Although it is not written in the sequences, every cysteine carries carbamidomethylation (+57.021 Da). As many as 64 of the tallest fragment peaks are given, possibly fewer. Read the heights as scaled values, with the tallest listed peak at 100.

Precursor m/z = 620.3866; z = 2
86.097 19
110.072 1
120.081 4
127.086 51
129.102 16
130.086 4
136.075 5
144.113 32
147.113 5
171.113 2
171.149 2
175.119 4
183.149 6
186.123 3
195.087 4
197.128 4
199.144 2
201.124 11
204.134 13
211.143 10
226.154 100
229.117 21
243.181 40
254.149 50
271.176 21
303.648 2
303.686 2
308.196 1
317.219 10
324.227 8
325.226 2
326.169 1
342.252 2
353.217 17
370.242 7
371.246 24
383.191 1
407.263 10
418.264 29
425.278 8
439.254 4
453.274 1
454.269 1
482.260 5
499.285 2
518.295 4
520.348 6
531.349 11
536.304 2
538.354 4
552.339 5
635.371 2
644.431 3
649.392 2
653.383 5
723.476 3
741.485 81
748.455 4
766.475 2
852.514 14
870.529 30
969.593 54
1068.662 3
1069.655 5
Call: K[Carbamyl]VVEPLITLGK (probable, 90%)
Modifications: carbamylation on K1
Theoretical neutral mass: 1238.7598 Da
Order not shown by the fragments: none
Peak assignments:
147.113	y1 +K
204.134	y2 +G
317.219	y3 +L
418.264	y4 +T
531.349	y5 +I
644.431	y6 +L
741.485	y7 +P
371.246	y7++
870.529	y8 +E
969.593	y9 +V
1068.662	y10 +V
271.176	b2 +K[Carbamyl]V
370.242	b3 +V
499.285	b4 +E
129.102	y1-H2O
130.086	y1-NH3
186.123	y2-H2O
723.476	y7-H2O
852.514	y8-H2O
254.149	b2-NH3
353.217	b3-NH3
482.260	b4-NH3
453.274	b8-H2O++
144.113	a1
243.181	a2
342.252	a3
171.113	int LG
171.149	int VV-CO
183.149	int PL-CO
199.144	int VV
201.124	int VE-CO
211.143	int PL
229.117	int VE
324.227	int PLI
326.169	int VEP
425.278	int PLIT
439.254	int VEPL
86.097	L/I immonium

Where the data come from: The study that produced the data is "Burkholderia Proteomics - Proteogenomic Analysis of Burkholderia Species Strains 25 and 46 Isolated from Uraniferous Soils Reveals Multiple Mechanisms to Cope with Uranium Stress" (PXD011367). Derived from Burkholderia sp. H5.7(2011). Sample conditions: strain: SRS-46; genome: SAMN08567954; material: cells; treatment: untreated (no uranium); dose: 0 µM uranium; time: 1 day; medium: 4 M medium with 0.04% yeast extract. Proteolysis was carried out with trypsin. Acquisition was done on Q Exactive.